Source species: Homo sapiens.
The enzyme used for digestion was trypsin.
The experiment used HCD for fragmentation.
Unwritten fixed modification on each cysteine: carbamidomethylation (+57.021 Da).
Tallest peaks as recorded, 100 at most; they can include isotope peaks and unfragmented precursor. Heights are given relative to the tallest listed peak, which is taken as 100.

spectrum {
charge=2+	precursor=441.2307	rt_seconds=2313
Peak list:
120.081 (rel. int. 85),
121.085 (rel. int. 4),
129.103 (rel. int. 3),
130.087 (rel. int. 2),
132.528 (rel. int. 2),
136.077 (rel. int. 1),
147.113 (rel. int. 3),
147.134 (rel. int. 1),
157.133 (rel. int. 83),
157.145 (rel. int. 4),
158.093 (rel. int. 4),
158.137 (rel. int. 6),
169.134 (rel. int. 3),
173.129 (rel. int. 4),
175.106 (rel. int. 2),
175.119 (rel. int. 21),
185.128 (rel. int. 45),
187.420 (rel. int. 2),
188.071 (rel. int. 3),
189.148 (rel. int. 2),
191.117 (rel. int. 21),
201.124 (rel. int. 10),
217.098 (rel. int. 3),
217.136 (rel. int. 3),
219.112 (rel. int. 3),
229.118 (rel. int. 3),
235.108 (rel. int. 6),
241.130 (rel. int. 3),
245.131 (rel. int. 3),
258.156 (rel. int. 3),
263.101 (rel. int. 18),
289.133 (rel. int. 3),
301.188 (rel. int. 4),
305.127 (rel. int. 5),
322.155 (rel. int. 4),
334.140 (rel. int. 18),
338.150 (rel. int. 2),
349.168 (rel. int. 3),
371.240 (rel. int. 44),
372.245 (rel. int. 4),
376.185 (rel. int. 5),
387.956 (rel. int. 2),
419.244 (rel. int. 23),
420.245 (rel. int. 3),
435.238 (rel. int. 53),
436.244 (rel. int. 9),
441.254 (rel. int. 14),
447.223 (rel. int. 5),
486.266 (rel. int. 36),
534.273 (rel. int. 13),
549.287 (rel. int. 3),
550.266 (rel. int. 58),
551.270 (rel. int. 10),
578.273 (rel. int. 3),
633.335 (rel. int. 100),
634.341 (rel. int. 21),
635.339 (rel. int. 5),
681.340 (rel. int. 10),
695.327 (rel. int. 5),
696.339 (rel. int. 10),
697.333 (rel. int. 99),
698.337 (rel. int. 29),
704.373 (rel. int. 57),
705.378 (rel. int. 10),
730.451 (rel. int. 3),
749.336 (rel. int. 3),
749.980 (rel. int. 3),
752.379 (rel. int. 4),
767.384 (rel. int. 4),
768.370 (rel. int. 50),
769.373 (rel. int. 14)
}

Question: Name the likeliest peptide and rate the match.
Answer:
1. LAFDIM[Oxidation]R, 0.99

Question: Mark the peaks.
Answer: [(633.335, "y5-CH4SO"), (697.333, "y5"), (120.081, "imm(F)"), (157.133, "a2"), (550.266, "y4"), (704.373, "y6-CH4SO"), (435.238, "y3"), (768.370, "y6"), (185.128, "b2"), (371.240, "y3-CH4SO"), (486.266, "y4-CH4SO"), (698.337, "y5 M+1"), (175.119, "y1"), (634.341, "y5-CH4SO M+1"), (191.117, "AF-CO internal"), (334.140, "AFD internal"), (263.101, "FD internal"), (769.373, "y6 M+1"), (551.270, "y4 M+1"), (201.124, "DI-CO internal"), (705.378, "y6-CH4SO M+1"), (436.244, "y3 M+1"), (235.108, "FD-CO internal"), (158.137, "a2 M+1"), (305.127, "y2-NH3"), (635.339, "y5-CH4SO M+2"), (447.223, "b4"), (376.185, "FDI internal"), (372.245, "y3-CH4SO M+1"), (322.155, "y2"), (121.085, "imm(F) M+1"), (158.093, "y1-NH3"), (229.118, "DI internal"), (219.112, "AF internal"), (258.156, "y2-CH4SO"), (349.168, "y5(2+)")]

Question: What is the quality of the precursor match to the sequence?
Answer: The error is -0.9 ppm, given a calculated m/z of 441.2311.

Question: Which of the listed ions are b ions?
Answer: b2 and b4.